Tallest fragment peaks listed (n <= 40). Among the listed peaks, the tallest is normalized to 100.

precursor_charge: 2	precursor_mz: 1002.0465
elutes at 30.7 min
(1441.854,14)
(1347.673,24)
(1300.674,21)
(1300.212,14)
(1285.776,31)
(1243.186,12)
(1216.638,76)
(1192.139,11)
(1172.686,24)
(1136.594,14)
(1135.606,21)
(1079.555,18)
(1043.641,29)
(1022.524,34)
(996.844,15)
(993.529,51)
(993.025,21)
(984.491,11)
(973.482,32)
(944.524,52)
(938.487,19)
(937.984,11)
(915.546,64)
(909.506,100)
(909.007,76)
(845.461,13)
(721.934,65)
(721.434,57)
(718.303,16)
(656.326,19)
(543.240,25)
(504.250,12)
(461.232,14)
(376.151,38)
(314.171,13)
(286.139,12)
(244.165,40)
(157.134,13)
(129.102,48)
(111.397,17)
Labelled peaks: 129.102 [y1-H2O], 376.151 [int PYD], 718.303 [b7], 721.434 [y13++], 721.934 [y13++ 13C], 909.007 [y16++], 909.506 [y16++ 13C], 915.546 [y8], 944.524 [y17++], 993.025 [prec-H2O++], 993.529 [prec-NH3++], 1043.641 [y9], 1172.686 [y10], 1285.776 [y11], 1441.854 [y13]
Best candidate: DAPYDGVLEKPLRITGMK 90%
Modified residues: none
Elemental formula: C89H147N23O27S
Calculated mass: 2002.0557 Da
Source protein: beta-galactosidase (Amuc_0824, B2UQC2)
Organism: Akkermansia muciniphila
Neutral mass: 2002.078 Da

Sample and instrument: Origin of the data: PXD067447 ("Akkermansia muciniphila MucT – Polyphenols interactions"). The sample analysed here came from Akkermansia muciniphila ATCC BAA-835. Conditions of this sample: strain: MucT (ATCC BAA-835); material: cells; medium: basal medium; treatment: vehicle control; time: 21 h. The sample was digested using trypsin. Instrument: Orbitrap Exploris 480, HCD.